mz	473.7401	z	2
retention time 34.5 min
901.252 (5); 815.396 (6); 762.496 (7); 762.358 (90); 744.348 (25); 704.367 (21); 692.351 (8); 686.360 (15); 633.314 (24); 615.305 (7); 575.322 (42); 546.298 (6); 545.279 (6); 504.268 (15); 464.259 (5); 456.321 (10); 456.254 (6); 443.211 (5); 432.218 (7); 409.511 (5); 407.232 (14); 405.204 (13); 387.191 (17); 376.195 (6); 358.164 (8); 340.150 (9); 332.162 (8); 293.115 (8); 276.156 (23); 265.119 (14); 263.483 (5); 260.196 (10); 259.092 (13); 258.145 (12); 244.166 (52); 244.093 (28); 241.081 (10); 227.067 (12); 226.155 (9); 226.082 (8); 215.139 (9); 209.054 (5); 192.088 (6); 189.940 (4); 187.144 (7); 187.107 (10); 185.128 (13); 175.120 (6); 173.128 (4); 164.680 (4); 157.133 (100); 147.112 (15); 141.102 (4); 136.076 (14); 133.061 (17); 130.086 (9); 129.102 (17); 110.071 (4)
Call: AIEEVEEK 99%
Formula: C40H67N9O17 | Theoretical neutral mass: 945.4655 Da | Precursor error: +0.2 ppm | Matched intensity: 51% | Observed mass: 945.466 Da | Order not fixed by the main ion series: A1-I2
Assigned peaks:
147.112	y1
276.156	y2
405.204	y3
504.268	y4
633.314	y5
762.358	y6
185.128	b2
443.211	b4
129.102	y1-H2O
130.086	y1-NH3
258.145	y2-H2O
387.191	y3-H2O
615.305	y5-H2O
744.348	y6-H2O
157.133	a2
241.081	int EE-H2O
259.092	int EE
340.150	int EEV-H2O
358.164	int EEV

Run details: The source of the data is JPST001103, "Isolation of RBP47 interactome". Derived from Arabidopsis thaliana. The sample: material: leaf; extract: anti-GFP immunoprecipitate, on-bead tryptic digest. Digestion of the proteins employed trypsin. Analysis was carried out on LTQ Orbitrap.